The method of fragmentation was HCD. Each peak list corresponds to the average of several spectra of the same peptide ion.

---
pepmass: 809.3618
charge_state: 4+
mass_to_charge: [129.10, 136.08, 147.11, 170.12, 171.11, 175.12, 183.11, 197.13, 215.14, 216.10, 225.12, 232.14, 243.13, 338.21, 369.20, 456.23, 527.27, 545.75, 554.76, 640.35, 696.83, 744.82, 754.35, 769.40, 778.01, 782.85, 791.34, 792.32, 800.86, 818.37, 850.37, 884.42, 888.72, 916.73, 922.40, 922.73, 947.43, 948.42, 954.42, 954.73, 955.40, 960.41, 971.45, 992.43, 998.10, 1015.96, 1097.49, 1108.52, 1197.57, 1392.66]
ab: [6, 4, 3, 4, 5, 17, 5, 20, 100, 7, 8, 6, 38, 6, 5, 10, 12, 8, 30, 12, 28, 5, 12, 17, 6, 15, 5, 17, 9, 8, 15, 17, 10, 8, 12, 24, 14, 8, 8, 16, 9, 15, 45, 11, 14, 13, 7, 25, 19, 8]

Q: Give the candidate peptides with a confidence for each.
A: EILNTDSMHYHGSNAGN[Deamidated]GGAVHSDEIASHGR [0.99]

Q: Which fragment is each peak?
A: a2 (215.14) | y9 (971.45) | b2 (243.13) | y10^2 (554.76) | y14^2 (696.83) | y10 (1108.52) | y27^3 isotope (922.73) | y1 (175.12) | y7 (769.40) | y8 (884.42) | y28^3 (960.41) | y25^3 (850.37) | y16^2 (782.85) | y20^2 (947.43) | y29^3 (998.10) | y21^2 (1015.96) | y5 (527.27) | y27^3 (922.40) | y15^2 (754.35) | y6 (640.35) | y26^3 (888.72) | y4 (456.23) | y10-H2O^2 (545.75) | b2-H2O (225.12) | y17^2 (818.37) | y14 (1392.66) | int NT (216.10) | y22^2 (1097.49) | y2 (232.14) | b3-H2O (338.21) | int AV (171.11) | b14-H2O^2 (791.34) | y3 (369.20) | imm(Y) (136.08)

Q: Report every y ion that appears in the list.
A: y1, y2, y3, y4, y5, y6, y7, y8, y9, y10, y14, y15, y16, y17, y20, y21, y22, y25, y26, y27, y28 and y29.